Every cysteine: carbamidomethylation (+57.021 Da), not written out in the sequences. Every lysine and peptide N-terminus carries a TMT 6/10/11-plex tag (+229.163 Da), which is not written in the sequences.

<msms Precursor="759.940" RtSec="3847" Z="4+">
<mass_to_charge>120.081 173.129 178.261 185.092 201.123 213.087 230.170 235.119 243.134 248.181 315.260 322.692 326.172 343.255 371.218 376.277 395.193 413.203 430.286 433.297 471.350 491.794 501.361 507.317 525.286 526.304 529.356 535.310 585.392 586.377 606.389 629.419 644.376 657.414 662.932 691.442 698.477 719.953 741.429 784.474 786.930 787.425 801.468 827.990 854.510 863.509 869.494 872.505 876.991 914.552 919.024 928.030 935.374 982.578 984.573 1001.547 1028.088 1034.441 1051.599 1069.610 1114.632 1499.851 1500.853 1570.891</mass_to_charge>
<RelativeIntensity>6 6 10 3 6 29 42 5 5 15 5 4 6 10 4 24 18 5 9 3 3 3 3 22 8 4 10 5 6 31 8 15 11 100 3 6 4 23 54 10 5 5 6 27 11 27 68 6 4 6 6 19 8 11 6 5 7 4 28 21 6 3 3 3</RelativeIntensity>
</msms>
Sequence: ISVGAPDLSLEASEGGIKLPHMK, probability 99%
Calculated monoisotopic mass: 3035.7298 Da
Bond coverage: 21 of 22
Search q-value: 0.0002
Neutral mass: 3035.731 Da
Fragment annotation: 376.277 -> y1, 507.317 -> y2, 644.376 -> y3, 322.692 -> y3++, 741.429 -> y4, 371.218 -> y4++, 854.510 -> y5, 606.389 -> y6++, 662.932 -> y7++, 691.442 -> y8++, 719.953 -> y9++, 784.474 -> y10++, 827.990 -> y11++, 863.509 -> y12++, 928.030 -> y13++, 984.573 -> y14++, 1028.088 -> y15++, 343.255 -> b1, 430.286 -> b2, 529.356 -> b3, 586.377 -> b4, 657.414 -> b5, 869.494 -> b7, 982.578 -> b8, 1069.610 -> b9, 919.024 -> y13-H2O++, 1051.599 -> b9-H2O, 315.260 -> a1, 501.361 -> a3, 629.419 -> a5, 173.129 -> int. LS-CO, 185.092 -> int. PD-CO, 201.123 -> int. LS, 213.087 -> int. PD, 235.119 -> int. PH, 243.134 -> int. LE, 326.172 -> int. PDL, 413.203 -> int. PDLS, 471.350 -> int. IK, 585.392 -> int. GGIK, 230.170 -> cleaved tag

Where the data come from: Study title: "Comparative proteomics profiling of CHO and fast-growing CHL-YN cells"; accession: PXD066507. Taxonomy: Cricetulus griseus. Recorded for this sample: tmt channels: CHO-K1-IgG cells, CHL-YN-IgG cells, lung tissue (triplicates); fraction: 12. Protein cleavage by trypsin. Which instrument and fragmentation? Orbitrap Fusion Lumos and HCD.